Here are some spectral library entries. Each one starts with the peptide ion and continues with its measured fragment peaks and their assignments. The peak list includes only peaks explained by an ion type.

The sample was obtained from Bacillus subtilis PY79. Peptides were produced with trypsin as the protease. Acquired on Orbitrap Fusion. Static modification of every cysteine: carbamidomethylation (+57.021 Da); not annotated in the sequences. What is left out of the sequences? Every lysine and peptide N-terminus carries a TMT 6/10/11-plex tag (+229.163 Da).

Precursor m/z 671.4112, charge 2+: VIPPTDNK
183.150 / 14 internal IP-CO
199.108 / 10 internal PT
211.145 / 10 internal IP
230.171 / 662 whole tag
296.161 / 14 internal PPT
301.245 / 417 a1
314.135 / 13 internal PTD
329.240 / 938 b1
376.277 / 82 y1
393.715 / 11 y5-NH3^2
402.228 / 76 y5^2
411.189 / 69 internal PPTD
414.329 / 128 a2
442.324 / 457 b2
450.754 / 145 y6^2
473.293 / 34 y2-NH3
490.320 / 351 y2
525.232 / 27 internal PPTDN
605.347 / 105 y3
688.384 / 14 y4-H2O
706.395 / 115 y4
785.436 / 21 y5-H2O
786.421 / 14 y5-NH3
803.448 / 398 y5
852.503 / 20 b6
882.490 / 48 y6-H2O
883.476 / 48 y6-NH3
900.501 / 1000 y6
1013.584 / 120 y7
Estimated probability: 99%

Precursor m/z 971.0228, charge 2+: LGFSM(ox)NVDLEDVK
120.081 / 27 imm F
230.171 / 1000 whole tag
315.260 / 261 a1
343.255 / 264 b1
372.281 / 24 a2
376.277 / 513 y1
400.277 / 256 b2
475.345 / 751 y2
519.351 / 292 a3
547.346 / 271 b3
590.374 / 205 y3
606.383 / 166 a4
634.378 / 224 b4
717.416 / 90 b5-CH4SO
719.416 / 106 y4
831.458 / 213 b6-CH4SO
832.499 / 343 y5
895.458 / 35 b6
930.523 / 148 b7-CH4SO
939.027 / 515 precursor-CH4SO^2
947.528 / 224 y6
1045.554 / 430 b8-CH4SO
1109.558 / 32 b8
1158.635 / 79 b9-CH4SO
1160.640 / 92 y8
1243.673 / 56 y9-CH4SO
1287.680 / 96 b10-CH4SO
1330.708 / 67 y10-CH4SO
1402.707 / 297 b11-CH4SO
1534.790 / 82 y12-CH4SO
Estimated probability: 99%

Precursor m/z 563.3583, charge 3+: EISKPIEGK
230.171 / 1000 whole tag
331.219 / 86 a1
359.214 / 178 b1
376.277 / 288 y1
433.299 / 176 y2
472.299 / 122 b2
559.332 / 75 b3
665.430 / 82 y8^2
772.479 / 506 y5
888.594 / 189 a4
916.585 / 211 b4
1216.770 / 82 y7
1255.769 / 106 b7
Estimated probability: 99%